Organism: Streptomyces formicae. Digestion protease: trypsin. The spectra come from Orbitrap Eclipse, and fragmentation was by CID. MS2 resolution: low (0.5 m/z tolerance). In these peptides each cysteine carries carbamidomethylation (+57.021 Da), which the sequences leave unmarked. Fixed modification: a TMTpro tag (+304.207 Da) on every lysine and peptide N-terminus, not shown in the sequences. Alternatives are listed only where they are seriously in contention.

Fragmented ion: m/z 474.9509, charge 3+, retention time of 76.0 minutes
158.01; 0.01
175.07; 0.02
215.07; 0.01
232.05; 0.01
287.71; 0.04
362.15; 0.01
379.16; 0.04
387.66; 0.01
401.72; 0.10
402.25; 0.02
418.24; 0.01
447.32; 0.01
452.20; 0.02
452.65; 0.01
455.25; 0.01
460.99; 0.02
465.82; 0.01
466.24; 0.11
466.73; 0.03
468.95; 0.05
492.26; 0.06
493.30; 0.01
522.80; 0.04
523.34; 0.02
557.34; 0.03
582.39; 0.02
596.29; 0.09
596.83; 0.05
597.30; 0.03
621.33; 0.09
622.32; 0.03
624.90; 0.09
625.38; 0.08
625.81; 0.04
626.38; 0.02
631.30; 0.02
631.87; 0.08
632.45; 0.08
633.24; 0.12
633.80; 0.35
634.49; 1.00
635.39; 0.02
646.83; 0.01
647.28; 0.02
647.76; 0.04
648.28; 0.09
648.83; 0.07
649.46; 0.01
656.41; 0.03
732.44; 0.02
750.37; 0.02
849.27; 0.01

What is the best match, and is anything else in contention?
IRVEELFGR
Assignment confidence: confident, 99%
Close rivals: -

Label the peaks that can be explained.
b(5)²⁺ (466.24), b(4)²⁺ (401.72), b(7)²⁺ (596.29), y(5) (621.33), b(8)²⁺ (624.90), y(4) (492.26), b(6)²⁺ (522.80), b(2)²⁺ (287.71), y(3) (379.16), b(3)-NH3 (656.41), y(5) M+1 (622.32), b(2)-NH3 (557.34), y(6) (750.37), y(4) M+1 (493.30)

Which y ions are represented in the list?
y3, y4, y5 and y6.

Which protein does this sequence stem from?
Butyryl-CoA dehydrogenase (KY5_5837, A0A291QHD7), residues 585 to 593; it is shared, with other genes numbering 1.